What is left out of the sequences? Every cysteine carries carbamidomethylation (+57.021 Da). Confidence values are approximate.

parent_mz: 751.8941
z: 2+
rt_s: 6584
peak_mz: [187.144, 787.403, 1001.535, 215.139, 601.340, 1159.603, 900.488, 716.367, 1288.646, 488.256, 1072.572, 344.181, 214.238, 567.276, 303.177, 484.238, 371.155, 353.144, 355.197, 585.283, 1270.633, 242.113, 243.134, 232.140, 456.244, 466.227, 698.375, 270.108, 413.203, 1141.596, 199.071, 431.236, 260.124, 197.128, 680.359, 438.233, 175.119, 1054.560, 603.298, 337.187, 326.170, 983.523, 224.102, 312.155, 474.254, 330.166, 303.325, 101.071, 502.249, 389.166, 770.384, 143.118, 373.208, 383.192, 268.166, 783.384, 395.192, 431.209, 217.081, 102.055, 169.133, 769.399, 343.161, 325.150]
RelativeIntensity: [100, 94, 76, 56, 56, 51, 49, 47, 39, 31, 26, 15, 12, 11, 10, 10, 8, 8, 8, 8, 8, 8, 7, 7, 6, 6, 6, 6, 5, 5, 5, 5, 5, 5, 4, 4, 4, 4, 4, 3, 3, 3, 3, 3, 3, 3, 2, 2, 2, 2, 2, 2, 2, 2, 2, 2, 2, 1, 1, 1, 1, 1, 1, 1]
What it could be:
#1 TLESATLADLGQAGR, 0.99
Calculated monoisotopic mass: 1501.7736 Da; Error: +0.0 ppm; Intensity explained: 86%; Cleavages seen: 13 of 14; Neutral mass: 1501.774 Da; Stretches of unproven order: T1-L2
Fragment annotation: {"175.119": "y1", "232.140": "y2", "303.177": "y3", "431.236": "y4", "488.256": "y5", "601.340": "y6", "716.367": "y7", "787.403": "y8", "900.488": "y9", "1001.535": "y10", "1159.603": "y12", "1288.646": "y13", "215.139": "b2", "344.181": "b3", "431.209": "b4", "502.249": "b5", "603.298": "b6", "770.384": "y8-NH3", "983.523": "y10-H2O", "1141.596": "y12-H2O", "1270.633": "y13-H2O", "197.128": "b2-H2O", "326.170": "b3-H2O", "413.203": "b4-H2O", "484.238": "b5-H2O", "585.283": "b6-H2O", "698.375": "b7-H2O", "187.144": "a2", "474.254": "a5", "199.071": "ES-H2O internal", "217.081": "ES internal", "242.113": "SAT-H2O internal", "243.134": "LE internal", "260.124": "SAT internal", "312.155": "LES-H2O internal", "330.166": "LES internal", "373.208": "SATL internal", "389.166": "ESAT internal", "101.071": "Imm-Q", "102.055": "Imm-E"}

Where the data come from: The sample derives from Nautilia sp. PV-1. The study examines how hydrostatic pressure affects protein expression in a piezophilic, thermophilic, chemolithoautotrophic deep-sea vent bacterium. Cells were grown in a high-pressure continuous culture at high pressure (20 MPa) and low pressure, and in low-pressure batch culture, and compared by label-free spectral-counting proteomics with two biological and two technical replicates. Sample details: strain: PV-1; material: cells; genome: NZ_CP026530. Protein cleavage by trypsin. The experiment used Q Exactive HF as its mass spectrometer.